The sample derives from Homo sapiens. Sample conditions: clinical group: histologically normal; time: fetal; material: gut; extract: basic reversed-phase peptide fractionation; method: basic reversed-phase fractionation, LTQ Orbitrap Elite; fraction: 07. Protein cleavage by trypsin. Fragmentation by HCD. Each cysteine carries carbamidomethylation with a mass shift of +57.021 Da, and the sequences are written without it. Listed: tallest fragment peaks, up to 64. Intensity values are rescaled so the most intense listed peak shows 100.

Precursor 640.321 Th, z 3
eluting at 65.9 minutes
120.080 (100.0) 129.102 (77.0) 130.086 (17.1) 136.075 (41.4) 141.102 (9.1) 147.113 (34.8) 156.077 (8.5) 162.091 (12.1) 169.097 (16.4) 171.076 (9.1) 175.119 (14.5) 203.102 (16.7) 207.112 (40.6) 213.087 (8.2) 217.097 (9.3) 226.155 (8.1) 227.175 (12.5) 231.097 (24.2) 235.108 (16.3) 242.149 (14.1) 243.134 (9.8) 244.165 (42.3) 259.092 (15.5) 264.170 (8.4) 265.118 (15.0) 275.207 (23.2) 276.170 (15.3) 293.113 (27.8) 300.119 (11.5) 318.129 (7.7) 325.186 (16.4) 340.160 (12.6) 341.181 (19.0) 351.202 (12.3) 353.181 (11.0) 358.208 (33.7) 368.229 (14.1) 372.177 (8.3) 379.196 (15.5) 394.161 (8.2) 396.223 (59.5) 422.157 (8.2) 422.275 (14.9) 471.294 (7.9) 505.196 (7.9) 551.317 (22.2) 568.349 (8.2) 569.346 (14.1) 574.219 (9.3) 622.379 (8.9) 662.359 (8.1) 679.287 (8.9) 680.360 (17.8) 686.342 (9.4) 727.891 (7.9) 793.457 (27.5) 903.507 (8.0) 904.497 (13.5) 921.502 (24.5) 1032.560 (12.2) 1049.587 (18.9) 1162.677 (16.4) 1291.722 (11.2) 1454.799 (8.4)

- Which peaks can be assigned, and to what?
  immonium F (120.080); y1-H2O (129.102); immonium Y (136.075); a2 (207.112); y1 (147.113); y7 (921.502); y2 (275.207); y4 (551.317); y5 (680.360); y1-NH3 (130.086); b2 (235.108); y3 (422.275); internal STE-H2O (300.119); b2-H2O (217.097); internal LEQ[Deamidated] (372.177); internal EYE (422.157); internal TEY (394.161); internal STE (318.129)

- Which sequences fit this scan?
  FSTEYELQQLEQ[Deamidated]FKK 99%

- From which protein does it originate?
  Aminopeptidase N (ANPEP, P15144), residues 909 to 923.